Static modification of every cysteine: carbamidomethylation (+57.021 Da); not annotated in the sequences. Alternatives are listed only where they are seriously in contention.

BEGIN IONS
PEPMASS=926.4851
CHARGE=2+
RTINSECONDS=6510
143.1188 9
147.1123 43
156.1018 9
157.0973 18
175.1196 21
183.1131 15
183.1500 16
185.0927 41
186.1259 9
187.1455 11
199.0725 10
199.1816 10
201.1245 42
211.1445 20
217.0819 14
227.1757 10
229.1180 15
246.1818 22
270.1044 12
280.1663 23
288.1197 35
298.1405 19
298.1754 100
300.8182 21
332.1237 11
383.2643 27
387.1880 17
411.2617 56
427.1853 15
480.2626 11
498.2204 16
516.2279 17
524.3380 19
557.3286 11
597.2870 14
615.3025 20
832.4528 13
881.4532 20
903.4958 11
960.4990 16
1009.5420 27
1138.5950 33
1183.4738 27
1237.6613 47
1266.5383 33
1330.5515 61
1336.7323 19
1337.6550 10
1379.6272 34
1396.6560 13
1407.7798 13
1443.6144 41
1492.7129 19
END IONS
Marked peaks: y1 (147.1123); a2 (201.1245); b2 (229.1180); y2 (246.1818); SEA internal (288.1197); b3-H2O (298.1405); VSEA internal (387.1880); b4-H2O (427.1853); b5-H2O (498.2204); b5 (516.2279); b6-H2O (597.2870); b6 (615.3025); y7 (881.4532); y8 (1009.5420); y9 (1138.5950); y10 (1237.6613); y11 (1336.7323); y12 (1407.7798)
Call: EVSEAVVEKLETEYVK
Probability: 99%
Modifications: none
Molecular formula: C82H134N18O30
Precursor mass error: +2.3 ppm
Explained intensity: 36%
Bonds covered: 9 of 15
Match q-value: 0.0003
Source protein: Heparan sulfate proteoglycan 2 (Hspg2, F1LTJ5)
Residues: 110-125

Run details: The sample analysed here came from Rattus norvegicus. Sample conditions: strain: Sprague-Dawley; material: liver; treatment: disulfiram; dose: 100 mg/kg body weight; medium: standard diet; time: 12 weeks. Proteolysis: trypsin. Fragment spectra were generated by HCD and measured on Q Exactive.